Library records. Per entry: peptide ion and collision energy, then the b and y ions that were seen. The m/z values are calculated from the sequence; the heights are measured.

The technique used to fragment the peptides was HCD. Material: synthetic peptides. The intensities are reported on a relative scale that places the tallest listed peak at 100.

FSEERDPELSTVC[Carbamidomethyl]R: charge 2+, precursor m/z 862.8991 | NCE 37
175.119 52 y1
235.108 10 b2
335.150 9 y2
364.150 7 b3
535.266 8 y4
616.806 12 y10^2+
622.298 14 y5
649.294 13 b5
681.328 20 y11^2+
735.382 18 y6
764.321 55 b6
864.424 8 y7
961.477 100 y8
990.416 20 b8
1076.504 16 y9

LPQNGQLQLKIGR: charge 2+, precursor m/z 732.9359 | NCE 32
175.119 12 y1
211.144 12 b2
232.140 17 y2
345.224 13 y3
473.319 13 y4
506.817 3 y9^2+
563.838 4 y10^2+
586.404 4 y5
627.867 14 y11^2+
676.394 100 y12^2+
714.462 9 y6
827.546 12 y7
955.605 4 y8
1012.626 19 y9
1126.669 32 y10
1254.728 16 y11

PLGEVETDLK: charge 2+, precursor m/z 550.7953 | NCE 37
147.113 56 y1
211.144 52 b2
260.197 71 y2
268.166 18 b3
375.224 22 y3
397.208 29 b4
476.271 36 y4
496.277 6 b5
605.314 24 y5
625.319 6 b6
704.383 26 y6
833.425 12 y7
841.394 15 b8
890.447 100 y8
1003.531 47 y9

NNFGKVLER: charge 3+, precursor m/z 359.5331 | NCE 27
175.119 82 y1
209.126 7 y3^2+
229.093 7 b2
304.162 69 y2
322.708 5 y5^2+
351.219 62 y6^2+
417.246 100 y3
424.753 35 y7^2+
481.775 25 y8^2+
516.314 75 y4
644.409 6 y5
701.430 25 y6

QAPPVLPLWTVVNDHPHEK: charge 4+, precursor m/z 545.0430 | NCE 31
147.113 20 y1
200.103 4 b2
276.155 6 y2
297.156 4 b3
324.167 4 y5^2+
394.208 6 b4
413.214 13 y3
438.702 3 y7^2+
488.236 25 y8^2+
492.253 4 y12^3+
493.277 63 b5
510.267 54 y4
524.604 61 y13^3+
537.770 27 y9^2+
606.361 99 b6
647.326 17 y5
681.333 100 y11^2+
737.875 24 y12^2+
762.353 6 y6
786.402 79 y13^2+
816.498 12 b8
876.396 31 y7
975.464 45 y8
1074.533 23 y9
1175.580 19 y10
1361.660 4 y11

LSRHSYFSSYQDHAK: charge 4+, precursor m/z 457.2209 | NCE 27
147.113 58 y1
178.108 13 y3^2+
201.123 29 b2
218.150 26 y2
247.645 33 b4^2+
291.161 15 b5^2+
299.651 8 y5^2+
355.209 42 y3
357.224 20 b3
372.693 95 b6^2+
381.182 23 y6^2+
424.698 14 y7^2+
446.227 88 b7^2+
468.215 50 y8^2+
470.236 86 y4
489.743 49 b8^2+
494.283 38 b4
533.259 100 b9^2+
536.911 12 b13^3+
541.749 77 y9^2+
571.597 59 y14^3+
581.315 28 b5
598.294 89 y5
614.791 21 b10^2+
736.334 25 b12^2+
744.379 35 b6
761.358 41 y6
848.390 31 y7
935.422 39 y8

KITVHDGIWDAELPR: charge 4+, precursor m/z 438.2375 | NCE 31
136.589 8 y2^2+
175.119 38 y1
193.132 3 y3^2+
242.186 4 b2
257.653 1 y4^2+
272.172 100 y2
290.184 1 b5^2+
293.171 2 y5^2+
343.234 2 b3
347.698 3 b6^2+
350.863 2 b9^3+
376.208 16 b7^2+
385.256 89 y3
432.751 22 b8^2+
442.302 4 b4
514.298 90 y4
525.790 11 b9^2+
579.361 5 b5
583.304 56 b10^2+
585.336 28 y5
618.822 13 b11^2+
683.344 4 b12^2+
694.388 4 b6
700.362 8 y6
751.410 7 b7
864.494 16 b8
1050.573 2 b9
1165.600 2 b10
1236.637 1 b11